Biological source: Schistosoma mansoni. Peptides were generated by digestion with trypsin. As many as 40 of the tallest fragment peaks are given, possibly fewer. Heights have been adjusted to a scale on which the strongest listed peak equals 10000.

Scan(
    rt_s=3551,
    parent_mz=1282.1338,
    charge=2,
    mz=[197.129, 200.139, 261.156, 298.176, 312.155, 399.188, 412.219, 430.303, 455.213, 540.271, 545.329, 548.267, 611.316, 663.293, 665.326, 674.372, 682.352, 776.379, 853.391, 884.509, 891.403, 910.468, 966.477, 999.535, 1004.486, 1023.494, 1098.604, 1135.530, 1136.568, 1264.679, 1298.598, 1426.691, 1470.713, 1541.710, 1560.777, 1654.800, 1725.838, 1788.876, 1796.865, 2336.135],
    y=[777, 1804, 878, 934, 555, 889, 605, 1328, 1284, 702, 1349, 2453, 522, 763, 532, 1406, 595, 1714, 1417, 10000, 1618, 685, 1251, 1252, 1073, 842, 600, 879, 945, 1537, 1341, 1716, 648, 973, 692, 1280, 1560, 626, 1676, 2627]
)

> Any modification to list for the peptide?
Modifications to report: none.

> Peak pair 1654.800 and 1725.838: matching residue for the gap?
The gap comes to 71.038. The residue that fits is alanine (A), residue mass 71.037.

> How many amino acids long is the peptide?
The peptide is 23 residues long.

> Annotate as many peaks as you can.
261.156  y(2)
548.267  y(5)
663.293  y(6)
776.379  y(7)
891.403  y(8)
1004.486  y(9)
1135.530  y(10)
1298.598  y(11)
1426.691  y(12)
1541.710  y(13)
1654.800  y(14)
1725.838  y(15)
1796.865  y(16)
2336.135  y(21)
200.139  a(2)
197.129  internal PV
298.176  internal PVT
412.219  internal PVTN
611.316  internal PVTNQA

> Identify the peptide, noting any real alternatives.
- NIPVTNQAAIDKYMIDLDGTENK - 0.99

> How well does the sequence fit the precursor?
theoretical_mz=1282.1391; error=-4.1 ppm.

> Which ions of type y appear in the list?
y2, y5, y6, y7, y8, y9, y10, y11, y12, y13, y14, y15, y16 and y21.

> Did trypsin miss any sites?
The chain stayed uncut after K12, which makes 1.